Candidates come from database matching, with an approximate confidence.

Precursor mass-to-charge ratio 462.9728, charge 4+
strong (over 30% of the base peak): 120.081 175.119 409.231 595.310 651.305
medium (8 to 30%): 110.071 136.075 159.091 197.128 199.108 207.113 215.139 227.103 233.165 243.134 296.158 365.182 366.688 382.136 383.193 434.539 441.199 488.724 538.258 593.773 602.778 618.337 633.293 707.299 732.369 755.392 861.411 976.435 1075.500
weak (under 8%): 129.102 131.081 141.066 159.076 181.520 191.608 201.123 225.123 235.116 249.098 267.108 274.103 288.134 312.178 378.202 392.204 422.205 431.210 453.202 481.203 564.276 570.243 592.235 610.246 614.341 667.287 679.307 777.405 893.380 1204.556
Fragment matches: 175.119 -> y1, 312.178 -> y2, 409.231 -> y3, 595.310 -> y4, 199.108 -> y4 3+, 732.369 -> y5, 366.688 -> y5 2+, 861.411 -> y6, 431.210 -> y6 2+, 976.435 -> y7, 488.724 -> y7 2+, 1075.500 -> y8, 538.258 -> y8 2+, 1204.556 -> y9, 602.778 -> y9 2+, 651.305 -> y10 2+, 434.539 -> y10 3+, 243.134 -> b2, 392.204 -> y3-NH3, 422.205 -> y6-H2O 2+, 593.773 -> y9-H2O 2+, 225.123 -> b2-H2O, 296.158 -> b3-H2O, 383.193 -> b4-H2O, 215.139 -> a2, 131.081 -> int. AS-CO, 141.066 -> int. AS-H2O, 159.076 -> int. AS, 227.103 -> int. PE, 249.098 -> int. EH-H2O, 267.108 -> int. EH, 382.136 -> int. DEH, 441.199 -> int. PEVD, 481.203 -> int. VDEH, 570.243 -> int. PEVDE, 707.299 -> int. PEVDEH, 110.071 -> Imm-H, 120.081 -> Imm-F, 159.091 -> Imm-W
Interpretation: ELASFPEVDEHWPHR, 99%
Mods: none
Elemental formula: C84H117N23O25
Precursor error: +1.6 ppm
Cleavages seen: 11 of 14
Order not fixed by the main ion series: E1-L2, A3-F5

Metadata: The sample under study is from Toxoplasma gondii ME49. The proteins had been digested by trypsin. MS/MS acquired on Orbitrap Eclipse.